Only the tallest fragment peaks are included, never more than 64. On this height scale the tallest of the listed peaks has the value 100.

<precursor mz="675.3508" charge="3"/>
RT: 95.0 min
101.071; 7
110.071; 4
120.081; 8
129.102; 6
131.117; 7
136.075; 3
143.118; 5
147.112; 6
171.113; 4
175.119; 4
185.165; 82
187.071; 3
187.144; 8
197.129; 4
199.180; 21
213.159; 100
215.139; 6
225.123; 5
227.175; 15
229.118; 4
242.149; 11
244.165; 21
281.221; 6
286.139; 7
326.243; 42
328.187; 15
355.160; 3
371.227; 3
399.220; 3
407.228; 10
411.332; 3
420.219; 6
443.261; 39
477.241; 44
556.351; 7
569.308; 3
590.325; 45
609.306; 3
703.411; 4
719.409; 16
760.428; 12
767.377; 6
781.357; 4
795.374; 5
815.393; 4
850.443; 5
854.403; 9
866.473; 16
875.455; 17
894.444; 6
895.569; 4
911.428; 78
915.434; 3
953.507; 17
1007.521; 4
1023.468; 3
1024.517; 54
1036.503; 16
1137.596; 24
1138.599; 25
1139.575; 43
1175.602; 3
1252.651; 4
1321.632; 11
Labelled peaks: 101.071 = Imm-Q; 110.071 = Imm-H; 175.119 = y1; 225.123 = b2-NH3; 242.149 = b2; 420.219 = y4; 477.241 = y5; 590.325 = y6; 703.411 = y7; 760.428 = y8; 850.443 = b8; 875.455 = y9; 1036.503 = b10; 1321.632 = b13
Ranked matches: {"LQSLGHDVGEIDGILGSGTR": "99%"}
Elemental formula: C85H142N26O31
Calculated mass: 2023.0334 Da
Intensity explained: 20%
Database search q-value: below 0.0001
Order not fixed by the main ion series: L1-Q2, S3-V8, G9-E10, S17-T19

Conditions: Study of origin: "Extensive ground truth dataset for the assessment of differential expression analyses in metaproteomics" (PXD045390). Digestion protease: trypsin. The instrument was Orbitrap Exploris 480, and the fragmentation method was HCD.